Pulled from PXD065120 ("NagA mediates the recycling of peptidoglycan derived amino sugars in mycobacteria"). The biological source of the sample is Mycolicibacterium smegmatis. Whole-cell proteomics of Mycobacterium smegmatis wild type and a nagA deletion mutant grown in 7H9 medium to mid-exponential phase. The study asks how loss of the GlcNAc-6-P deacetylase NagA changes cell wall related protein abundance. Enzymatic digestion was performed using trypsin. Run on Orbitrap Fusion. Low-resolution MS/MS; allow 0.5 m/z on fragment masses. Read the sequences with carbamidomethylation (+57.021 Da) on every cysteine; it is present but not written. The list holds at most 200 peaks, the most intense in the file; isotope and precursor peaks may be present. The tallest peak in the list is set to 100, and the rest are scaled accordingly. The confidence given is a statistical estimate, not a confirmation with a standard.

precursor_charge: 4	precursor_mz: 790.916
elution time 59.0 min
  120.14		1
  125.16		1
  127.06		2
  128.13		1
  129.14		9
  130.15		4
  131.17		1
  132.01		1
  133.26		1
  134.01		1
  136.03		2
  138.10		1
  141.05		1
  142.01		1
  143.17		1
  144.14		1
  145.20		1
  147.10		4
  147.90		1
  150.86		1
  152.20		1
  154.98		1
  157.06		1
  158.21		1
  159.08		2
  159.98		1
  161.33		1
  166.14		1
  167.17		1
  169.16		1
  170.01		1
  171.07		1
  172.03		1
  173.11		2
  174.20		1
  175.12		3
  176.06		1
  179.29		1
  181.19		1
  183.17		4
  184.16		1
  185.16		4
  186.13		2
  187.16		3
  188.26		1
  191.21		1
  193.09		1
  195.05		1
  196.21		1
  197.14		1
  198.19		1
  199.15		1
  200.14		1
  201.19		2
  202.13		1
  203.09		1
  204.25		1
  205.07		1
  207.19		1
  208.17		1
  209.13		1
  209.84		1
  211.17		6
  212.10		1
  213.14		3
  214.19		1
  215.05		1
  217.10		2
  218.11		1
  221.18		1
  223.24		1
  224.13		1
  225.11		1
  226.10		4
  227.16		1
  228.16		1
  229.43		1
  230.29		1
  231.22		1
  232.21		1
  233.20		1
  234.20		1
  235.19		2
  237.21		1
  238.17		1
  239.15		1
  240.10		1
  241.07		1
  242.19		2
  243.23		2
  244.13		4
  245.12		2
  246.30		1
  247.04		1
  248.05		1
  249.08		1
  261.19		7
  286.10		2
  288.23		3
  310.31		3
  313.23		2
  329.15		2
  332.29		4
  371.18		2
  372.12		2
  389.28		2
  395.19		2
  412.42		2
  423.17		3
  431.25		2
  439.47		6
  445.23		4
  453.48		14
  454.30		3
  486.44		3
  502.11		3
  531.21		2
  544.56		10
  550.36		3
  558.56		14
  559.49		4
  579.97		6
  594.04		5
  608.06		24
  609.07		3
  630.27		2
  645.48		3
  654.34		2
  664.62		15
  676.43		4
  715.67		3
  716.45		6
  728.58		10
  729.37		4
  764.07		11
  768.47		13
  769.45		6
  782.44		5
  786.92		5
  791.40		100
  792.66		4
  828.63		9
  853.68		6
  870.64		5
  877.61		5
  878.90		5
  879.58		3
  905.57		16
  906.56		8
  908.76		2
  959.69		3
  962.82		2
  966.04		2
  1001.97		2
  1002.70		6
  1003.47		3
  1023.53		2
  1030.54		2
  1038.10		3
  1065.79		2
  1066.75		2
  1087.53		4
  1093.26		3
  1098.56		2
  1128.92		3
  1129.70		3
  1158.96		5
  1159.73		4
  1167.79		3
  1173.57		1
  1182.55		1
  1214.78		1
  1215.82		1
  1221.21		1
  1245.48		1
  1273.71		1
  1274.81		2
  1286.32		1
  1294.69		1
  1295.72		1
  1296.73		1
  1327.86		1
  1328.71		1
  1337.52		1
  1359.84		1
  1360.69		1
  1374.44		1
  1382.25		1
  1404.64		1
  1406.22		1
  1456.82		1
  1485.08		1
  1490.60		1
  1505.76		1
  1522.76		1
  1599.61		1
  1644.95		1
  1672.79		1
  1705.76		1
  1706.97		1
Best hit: RILAEANHPLVIQAETMDAGADKAAELANK
Est. probability: 99%
Elemental formula: C135H226N40O45S
Monoisotopic mass: 3159.6346 Da
Intensity explained: 40%
Backbone bonds with an ion: 22 of 29
Protein: Succinate--CoA ligase [ADP-forming] subunit beta (sucC, A0R3M4)
Stretches of unproven order: R1-A6, D22-K23, A25-E26
Assigned peaks: a(1)+ or y(1)-H2O+ 129.14; y(1)+ 147.10; a(2)+ 242.19; y(2)-NH3+ 244.13; y(2)+ 261.19; y(3)+ 332.29; y(4)+ 445.23; b(8)++ 453.48; b(9)++ 502.11; y(11)++ 544.56; b(10)++ 558.56; y(12)++ 579.97; b(11)++ 608.06; y(6)+ 645.48; b(6)+ 654.34; b(12)++ 664.62; y(7)+ 716.45; b(13)++ 728.58; b(14)++ 764.07; b(7)+ 768.47; b(7)+ isotope 769.45; b(15)++ 828.63; y(17)++ 853.68; b(16)++ 878.90; b(8)+ 905.57; b(8)+ isotope 906.56; y(9)+ 959.69; y(20)++ 1023.53; y(10)+ 1030.54; y(11)+ 1087.53; y(22)++ 1128.92; b(11)+ 1214.78; b(11)+ isotope 1215.82; y(13)+ 1273.71; b(12)+ 1327.86; b(12)+ isotope 1328.71; y(15)+ 1505.76